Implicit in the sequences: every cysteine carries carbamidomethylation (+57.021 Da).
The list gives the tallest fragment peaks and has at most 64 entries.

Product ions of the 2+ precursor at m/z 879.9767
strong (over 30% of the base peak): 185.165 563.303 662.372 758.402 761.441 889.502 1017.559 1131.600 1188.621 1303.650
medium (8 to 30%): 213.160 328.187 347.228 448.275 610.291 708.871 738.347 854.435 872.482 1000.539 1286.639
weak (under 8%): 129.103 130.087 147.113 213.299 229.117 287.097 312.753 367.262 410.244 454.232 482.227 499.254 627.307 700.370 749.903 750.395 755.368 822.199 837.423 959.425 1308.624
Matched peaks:
* 129.103 = y1-18
* 130.087 = y1-17
* 147.113 = y1
* 185.165 = internal-VL-28
* 213.160 = internal-VL
* 229.117 = internal-LN(deam)
* 287.097 = internal-N(deam)GN
* 328.187 = internal-VLN(deam)
* 347.228 = y3
* 448.275 = y4
* 563.303 = y5
* 662.372 = y6
* 708.871 = y13^2+
* 758.402 = y14^2+
* 761.441 = y7
* 889.502 = y8
* 1000.539 = y9-17
* 1017.559 = y9
* 1131.600 = y10
* 1188.621 = y11
* 1303.650 = y12
Best candidate: SRVLN(deam)GNQQVVDTSLK
Confidence in the match: likely
Not ruled out: SR(cit)VLNGNQQVVDTSLK - unlikely
From protein: FMR1-interacting protein NUFIP2 (NUFIP2, Q7Z417) | Location: 121-136 | Taxon: Homo sapiens

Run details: Sample organism: Homo sapiens. Experimental condition: strain: U2OS; treatment: hydroxyurea; time: 24 h; extract: His10-SUMO-2 conjugate purification (denaturing). The fragmentation method was HCD.